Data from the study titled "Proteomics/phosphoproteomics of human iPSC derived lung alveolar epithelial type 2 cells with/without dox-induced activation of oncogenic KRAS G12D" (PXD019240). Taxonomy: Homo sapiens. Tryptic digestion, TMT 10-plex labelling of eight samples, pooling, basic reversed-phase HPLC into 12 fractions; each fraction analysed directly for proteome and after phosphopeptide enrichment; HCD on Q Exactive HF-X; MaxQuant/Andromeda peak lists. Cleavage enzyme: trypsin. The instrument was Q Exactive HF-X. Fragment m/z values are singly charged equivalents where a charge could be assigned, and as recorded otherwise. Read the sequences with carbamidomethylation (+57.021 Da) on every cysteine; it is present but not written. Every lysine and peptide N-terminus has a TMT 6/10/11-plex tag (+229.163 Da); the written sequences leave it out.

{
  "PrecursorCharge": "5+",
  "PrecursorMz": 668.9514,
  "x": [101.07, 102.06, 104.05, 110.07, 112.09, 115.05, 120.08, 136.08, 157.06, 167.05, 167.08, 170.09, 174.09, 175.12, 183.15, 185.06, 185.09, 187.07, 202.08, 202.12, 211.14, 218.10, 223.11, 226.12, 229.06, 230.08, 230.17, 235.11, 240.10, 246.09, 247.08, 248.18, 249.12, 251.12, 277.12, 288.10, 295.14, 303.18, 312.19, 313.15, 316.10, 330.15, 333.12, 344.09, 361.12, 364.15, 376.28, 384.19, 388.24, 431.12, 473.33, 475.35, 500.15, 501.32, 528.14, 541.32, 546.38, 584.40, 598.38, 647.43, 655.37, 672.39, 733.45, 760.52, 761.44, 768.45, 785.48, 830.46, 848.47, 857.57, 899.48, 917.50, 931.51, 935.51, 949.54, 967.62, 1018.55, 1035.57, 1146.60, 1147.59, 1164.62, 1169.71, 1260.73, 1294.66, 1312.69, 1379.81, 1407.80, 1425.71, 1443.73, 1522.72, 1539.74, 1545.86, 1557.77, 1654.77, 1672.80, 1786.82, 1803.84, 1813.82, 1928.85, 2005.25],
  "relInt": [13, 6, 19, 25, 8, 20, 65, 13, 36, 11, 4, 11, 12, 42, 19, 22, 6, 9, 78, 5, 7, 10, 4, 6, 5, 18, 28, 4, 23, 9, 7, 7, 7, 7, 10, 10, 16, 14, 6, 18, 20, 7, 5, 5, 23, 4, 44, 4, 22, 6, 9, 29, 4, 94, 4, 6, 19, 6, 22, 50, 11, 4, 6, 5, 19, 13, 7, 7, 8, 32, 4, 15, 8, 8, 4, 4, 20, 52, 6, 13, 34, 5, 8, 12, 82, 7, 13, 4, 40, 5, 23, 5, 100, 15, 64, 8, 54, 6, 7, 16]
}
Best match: SALPYSSFSSDQGLGESSAAPSQPITAVK, probability 90%
Molecular formula: C141[13C]8H236N34[15N]2O50; Matched intensity: 32%; Backbone bonds with an ion: 13 of 28; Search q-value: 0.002; Taxon: Homo sapiens
Identified fragments: 501.32 -> b3 | 120.08 -> immonium F | 647.43 -> y4 | 376.28 -> y1 | 857.57 -> y6 | 475.35 -> y2 | 230.17 -> intact tag | 598.38 -> b4 | 388.24 -> b2 | 546.38 -> y3 | 761.44 -> b5 | 313.15 -> internal PSQ | 295.14 -> internal PSQ-H2O | 917.50 -> b7-H2O | 101.07 -> immonium Q | 136.08 -> immonium Y | 473.33 -> a3 | 935.51 -> b7 | 848.47 -> b6 | 830.46 -> b6-H2O | 733.45 -> a5 | 312.19 -> internal PIT | 102.06 -> immonium E | 1169.71 -> y9 | 760.52 -> y5 | 384.19 -> internal APSQ | 967.62 -> y7-H2O